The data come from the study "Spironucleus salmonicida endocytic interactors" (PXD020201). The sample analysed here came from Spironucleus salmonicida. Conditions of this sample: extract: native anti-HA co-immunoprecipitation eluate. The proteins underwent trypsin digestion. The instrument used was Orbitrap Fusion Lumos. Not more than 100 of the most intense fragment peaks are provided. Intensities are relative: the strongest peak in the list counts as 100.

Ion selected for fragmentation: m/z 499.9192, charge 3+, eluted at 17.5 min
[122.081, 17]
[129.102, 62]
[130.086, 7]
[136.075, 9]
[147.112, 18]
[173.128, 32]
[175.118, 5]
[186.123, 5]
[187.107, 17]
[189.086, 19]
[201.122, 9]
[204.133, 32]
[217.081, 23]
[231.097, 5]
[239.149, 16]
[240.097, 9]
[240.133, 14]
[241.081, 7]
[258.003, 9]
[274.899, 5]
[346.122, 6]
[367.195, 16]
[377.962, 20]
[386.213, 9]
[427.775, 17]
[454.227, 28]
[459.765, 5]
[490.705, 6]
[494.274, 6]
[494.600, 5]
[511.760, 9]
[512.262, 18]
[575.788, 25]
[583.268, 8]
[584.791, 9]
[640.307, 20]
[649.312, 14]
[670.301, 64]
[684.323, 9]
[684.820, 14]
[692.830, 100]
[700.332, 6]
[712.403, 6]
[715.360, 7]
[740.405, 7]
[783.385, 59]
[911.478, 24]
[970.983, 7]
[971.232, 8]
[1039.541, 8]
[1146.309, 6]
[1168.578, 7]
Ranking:
- LSEEQKLSESYGK [0.99]
Elemental formula: C64H104N16O25
Monoisotopic mass: 1496.7359 Da
Error: -0.1 ppm
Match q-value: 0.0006
Precursor neutral mass: 1496.736 Da
Matched peaks:
- y1+ +K, 147.112
- y2+ +G, 204.133
- y3+ +Y, 367.195
- y4+ +S, 454.227
- y5+ +E, 583.268
- y6+ +S, 670.301
- y7+ +L, 783.385
- y8+ +K, 911.478
- y9+ +Q, 1039.541
- y10+ +E, 1168.578
- y10++, 584.791
- y11++ +E, 649.312
- y12++ +S, 692.830
- b2+ +LS, 201.122
- b6+, 715.360
- y1-H2O+, 129.102
- y1-NH3+, 130.086
- y2-H2O+, 186.123
- y2-NH3+, 187.107
- y9-NH3++, 511.760
- y10-H2O++, 575.788
- y11-H2O++, 640.307
- a2+, 173.128
- int(SE-CO), 189.086
- int(SE), 217.081
- int(SEE), 346.122
- Y immonium, 136.075